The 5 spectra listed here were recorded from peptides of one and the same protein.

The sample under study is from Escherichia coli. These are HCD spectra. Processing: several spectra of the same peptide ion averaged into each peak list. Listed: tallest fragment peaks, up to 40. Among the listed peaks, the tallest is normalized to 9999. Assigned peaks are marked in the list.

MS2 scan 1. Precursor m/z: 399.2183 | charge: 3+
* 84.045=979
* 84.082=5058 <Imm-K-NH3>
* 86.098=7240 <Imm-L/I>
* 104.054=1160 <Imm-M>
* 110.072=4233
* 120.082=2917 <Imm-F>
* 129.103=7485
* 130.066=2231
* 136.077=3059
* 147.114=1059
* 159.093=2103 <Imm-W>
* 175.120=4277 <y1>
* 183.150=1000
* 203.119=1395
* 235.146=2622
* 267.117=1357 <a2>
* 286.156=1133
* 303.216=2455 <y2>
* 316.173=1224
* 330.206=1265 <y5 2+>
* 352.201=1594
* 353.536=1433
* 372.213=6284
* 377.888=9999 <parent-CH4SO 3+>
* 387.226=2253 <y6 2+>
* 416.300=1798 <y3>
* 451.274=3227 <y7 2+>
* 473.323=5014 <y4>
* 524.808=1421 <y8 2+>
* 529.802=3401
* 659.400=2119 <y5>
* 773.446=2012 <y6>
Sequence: M(ox)FKNWGLKR [99%]

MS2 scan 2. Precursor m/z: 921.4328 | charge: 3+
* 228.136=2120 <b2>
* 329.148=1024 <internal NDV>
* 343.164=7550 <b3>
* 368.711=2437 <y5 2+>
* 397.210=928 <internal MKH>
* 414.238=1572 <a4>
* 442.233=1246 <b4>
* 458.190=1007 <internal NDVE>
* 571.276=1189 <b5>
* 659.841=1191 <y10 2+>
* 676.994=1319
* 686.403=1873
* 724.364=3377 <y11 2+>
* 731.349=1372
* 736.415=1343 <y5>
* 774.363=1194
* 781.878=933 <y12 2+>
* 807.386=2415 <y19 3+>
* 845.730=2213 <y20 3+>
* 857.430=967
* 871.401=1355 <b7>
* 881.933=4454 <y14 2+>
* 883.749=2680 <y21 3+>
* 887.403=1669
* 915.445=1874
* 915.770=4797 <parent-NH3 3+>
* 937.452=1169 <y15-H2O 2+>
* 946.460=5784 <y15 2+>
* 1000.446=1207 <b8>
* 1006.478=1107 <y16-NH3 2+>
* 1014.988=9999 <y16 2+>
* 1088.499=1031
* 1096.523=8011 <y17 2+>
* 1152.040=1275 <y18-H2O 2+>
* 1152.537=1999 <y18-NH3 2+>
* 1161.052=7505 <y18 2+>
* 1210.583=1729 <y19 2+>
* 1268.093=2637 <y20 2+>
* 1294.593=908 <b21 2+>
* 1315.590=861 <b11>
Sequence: LNDVEYHESIDEMKHADRYIER [99%]

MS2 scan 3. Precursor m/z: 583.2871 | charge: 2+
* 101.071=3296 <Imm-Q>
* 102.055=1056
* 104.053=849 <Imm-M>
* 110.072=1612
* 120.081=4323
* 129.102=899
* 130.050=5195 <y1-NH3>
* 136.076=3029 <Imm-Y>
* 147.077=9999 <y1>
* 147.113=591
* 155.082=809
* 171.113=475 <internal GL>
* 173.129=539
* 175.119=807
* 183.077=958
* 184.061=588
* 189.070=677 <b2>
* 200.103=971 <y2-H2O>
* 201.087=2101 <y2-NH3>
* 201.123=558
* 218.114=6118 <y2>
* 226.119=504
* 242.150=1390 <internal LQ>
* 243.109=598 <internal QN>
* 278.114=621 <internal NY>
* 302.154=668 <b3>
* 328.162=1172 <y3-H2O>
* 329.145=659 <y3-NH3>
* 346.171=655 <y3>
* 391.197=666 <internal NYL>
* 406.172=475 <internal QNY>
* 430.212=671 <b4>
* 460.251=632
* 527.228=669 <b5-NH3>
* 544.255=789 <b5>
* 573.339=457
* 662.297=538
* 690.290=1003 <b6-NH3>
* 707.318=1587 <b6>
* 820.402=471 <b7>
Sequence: MGLQNYLQAQ [99%]

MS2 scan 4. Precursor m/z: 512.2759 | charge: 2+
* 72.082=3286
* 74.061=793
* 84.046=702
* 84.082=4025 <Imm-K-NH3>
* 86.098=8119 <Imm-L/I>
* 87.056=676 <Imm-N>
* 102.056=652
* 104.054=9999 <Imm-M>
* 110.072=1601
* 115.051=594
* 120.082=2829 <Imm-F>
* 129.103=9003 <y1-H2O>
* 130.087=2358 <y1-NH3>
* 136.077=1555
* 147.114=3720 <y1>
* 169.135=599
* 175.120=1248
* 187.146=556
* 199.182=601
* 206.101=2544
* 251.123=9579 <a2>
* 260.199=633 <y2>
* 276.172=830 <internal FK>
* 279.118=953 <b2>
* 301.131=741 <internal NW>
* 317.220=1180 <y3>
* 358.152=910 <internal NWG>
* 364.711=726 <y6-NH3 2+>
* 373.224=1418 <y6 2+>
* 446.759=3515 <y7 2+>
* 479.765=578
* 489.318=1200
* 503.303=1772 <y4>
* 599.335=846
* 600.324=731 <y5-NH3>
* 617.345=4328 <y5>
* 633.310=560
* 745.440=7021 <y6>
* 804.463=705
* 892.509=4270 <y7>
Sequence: MFKNWGLK [99%]

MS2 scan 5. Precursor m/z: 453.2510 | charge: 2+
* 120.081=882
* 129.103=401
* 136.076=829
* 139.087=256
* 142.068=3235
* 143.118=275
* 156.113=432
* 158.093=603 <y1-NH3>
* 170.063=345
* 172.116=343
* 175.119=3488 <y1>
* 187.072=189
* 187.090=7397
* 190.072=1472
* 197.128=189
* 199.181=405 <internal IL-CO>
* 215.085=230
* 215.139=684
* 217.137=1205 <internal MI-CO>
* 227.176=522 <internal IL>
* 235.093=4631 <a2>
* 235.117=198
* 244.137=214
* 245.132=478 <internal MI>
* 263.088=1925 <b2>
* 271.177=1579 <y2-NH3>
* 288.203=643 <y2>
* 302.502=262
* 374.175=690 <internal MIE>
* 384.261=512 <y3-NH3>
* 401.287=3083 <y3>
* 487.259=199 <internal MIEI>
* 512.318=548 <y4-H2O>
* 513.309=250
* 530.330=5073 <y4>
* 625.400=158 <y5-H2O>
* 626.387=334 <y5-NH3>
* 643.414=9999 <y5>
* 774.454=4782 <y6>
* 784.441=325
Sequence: MMIEILR [99%]

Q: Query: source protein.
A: Bacterioferritin (bfr, P0ABD3).

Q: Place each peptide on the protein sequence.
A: MFKNWGLK (31-38), MFKNWGLKR (31-39), LNDVEYHESIDEMKHADRYIER (40-61), MMIEILR (119-125), MGLQNYLQAQ (144-153).

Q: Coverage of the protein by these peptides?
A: The peptides include 48 of the 158 residues of the protein (30%).